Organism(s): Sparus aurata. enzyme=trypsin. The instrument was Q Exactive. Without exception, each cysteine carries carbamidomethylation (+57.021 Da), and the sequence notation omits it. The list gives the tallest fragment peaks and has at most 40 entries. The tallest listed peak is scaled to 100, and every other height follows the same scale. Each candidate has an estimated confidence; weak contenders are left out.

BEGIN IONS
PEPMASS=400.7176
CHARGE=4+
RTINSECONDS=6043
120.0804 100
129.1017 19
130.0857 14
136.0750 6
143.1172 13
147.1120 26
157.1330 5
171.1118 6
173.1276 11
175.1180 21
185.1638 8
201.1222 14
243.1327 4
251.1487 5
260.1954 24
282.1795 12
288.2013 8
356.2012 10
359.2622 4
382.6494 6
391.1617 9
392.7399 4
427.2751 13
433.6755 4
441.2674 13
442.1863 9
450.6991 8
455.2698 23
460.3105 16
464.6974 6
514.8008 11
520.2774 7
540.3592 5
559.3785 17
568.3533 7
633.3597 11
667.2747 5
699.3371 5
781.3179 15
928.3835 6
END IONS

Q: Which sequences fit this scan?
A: {"KHDNGDNFLVTVLK": 0.99}

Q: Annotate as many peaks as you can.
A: [(120.08, "imm. F"), (147.11, "y1"), (260.20, "y2"), (129.10, "y1-H2O"), (559.38, "y5"), (460.31, "y4"), (781.32, "b7"), (130.09, "y1-NH3"), (201.12, "int(VT)"), (173.13, "int(VT-CO)"), (391.16, "b7(2+)"), (928.38, "b8"), (464.70, "b8(2+)"), (382.65, "b7-NH3(2+)"), (667.27, "b6"), (359.26, "y3")]

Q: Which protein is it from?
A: Eukaryotic translation initiation factor 5A (eif5a2, A0A671YTM4), residues 127 to 140.

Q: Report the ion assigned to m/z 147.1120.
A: Identity of m/z 147.1120: y1 - the last residue (K), charge 1+.

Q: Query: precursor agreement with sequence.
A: The mass error is -0.2 ppm, as the calculated m/z is 400.7177.

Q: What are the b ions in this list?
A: b6, b7 and b8.